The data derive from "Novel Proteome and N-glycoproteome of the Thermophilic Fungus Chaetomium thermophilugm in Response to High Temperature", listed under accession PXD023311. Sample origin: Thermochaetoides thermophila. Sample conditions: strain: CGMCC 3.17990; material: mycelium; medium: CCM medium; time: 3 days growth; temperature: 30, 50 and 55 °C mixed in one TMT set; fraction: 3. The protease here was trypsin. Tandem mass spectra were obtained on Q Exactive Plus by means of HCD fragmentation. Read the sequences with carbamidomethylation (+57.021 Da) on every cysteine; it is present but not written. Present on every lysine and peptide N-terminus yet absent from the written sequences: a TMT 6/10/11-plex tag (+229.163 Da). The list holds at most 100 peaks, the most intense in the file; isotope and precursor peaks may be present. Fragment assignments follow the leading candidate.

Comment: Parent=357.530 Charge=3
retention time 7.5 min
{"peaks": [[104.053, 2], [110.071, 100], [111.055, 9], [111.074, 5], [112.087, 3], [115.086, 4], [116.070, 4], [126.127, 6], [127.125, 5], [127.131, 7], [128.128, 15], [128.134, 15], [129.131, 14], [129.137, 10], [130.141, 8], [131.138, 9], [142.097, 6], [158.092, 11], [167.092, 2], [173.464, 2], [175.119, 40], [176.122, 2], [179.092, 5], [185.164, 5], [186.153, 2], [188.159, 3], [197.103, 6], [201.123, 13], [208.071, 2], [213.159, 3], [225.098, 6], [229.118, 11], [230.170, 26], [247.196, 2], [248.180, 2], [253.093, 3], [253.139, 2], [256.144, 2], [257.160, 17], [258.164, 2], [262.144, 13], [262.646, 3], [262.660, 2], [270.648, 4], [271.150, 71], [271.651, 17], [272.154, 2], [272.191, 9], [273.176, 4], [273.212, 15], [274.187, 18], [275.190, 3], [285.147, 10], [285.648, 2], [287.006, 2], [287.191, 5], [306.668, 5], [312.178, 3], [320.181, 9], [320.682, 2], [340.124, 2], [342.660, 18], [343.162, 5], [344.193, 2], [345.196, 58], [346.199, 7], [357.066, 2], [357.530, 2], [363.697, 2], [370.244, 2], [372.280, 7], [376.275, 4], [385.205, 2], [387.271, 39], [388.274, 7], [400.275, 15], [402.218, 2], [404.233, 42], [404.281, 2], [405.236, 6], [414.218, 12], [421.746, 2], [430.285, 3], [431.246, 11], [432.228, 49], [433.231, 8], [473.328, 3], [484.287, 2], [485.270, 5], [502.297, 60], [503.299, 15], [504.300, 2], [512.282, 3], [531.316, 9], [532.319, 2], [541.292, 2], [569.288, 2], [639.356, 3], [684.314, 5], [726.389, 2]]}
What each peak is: y1 (175.12); y2 (274.19); y3 (387.27); y4 (502.30); y5 (639.36); y5++ (320.18); y6 (726.39); y6++ (363.70); b1 (345.20); b2 (432.23); b3 (569.29); b3++ (285.15); b4 (684.31); b4++ (342.66); y1-NH3 (158.09); y2-NH3 (257.16); y3-NH3 (370.24); y4-H2O (484.29); y4-NH3 (485.27); b2-H2O (414.22); a2 (404.23); a3 (541.29); prec+++ (357.53); int. IV-CO (185.16); int. SH-CO (197.10); int. DI-CO (201.12); int. IV (213.16); int. SH (225.10); int. DI (229.12); int. HD (253.09); int. SHD (340.12); Imm-H (110.07); Imm-R-NH3 (112.09); cleaved tag (230.17); reporter ion (126.13); reporter ion (127.13); reporter ion (127.13); reporter ion (128.13); reporter ion (128.13); reporter ion (129.13); reporter ion (129.14); reporter ion (130.14); reporter ion (131.14); Imm-H isotope (111.07); y1 isotope (176.12); y2-NH3 isotope (258.16); y2 isotope (275.19); b3++ isotope (285.65); y5++ isotope (320.68); b4++ isotope (343.16); b1 isotope (346.20); y3 isotope (388.27); a2 isotope (405.24); b2 isotope (433.23); y4 isotope (503.30); y4 2nd isotope (504.30)
Candidate peptides:
- DSHDIVR - 0.99
Monoisotopic mass: 1069.5719 Da | Cleavages seen: 6 of 6 | From protein: Beta-hexosaminidase (CTHT_0057690, G0SCL8) | Taxon: Chaetomium thermophilum | Measured neutral mass: 1069.568 Da | Residues whose order the peaks leave open: none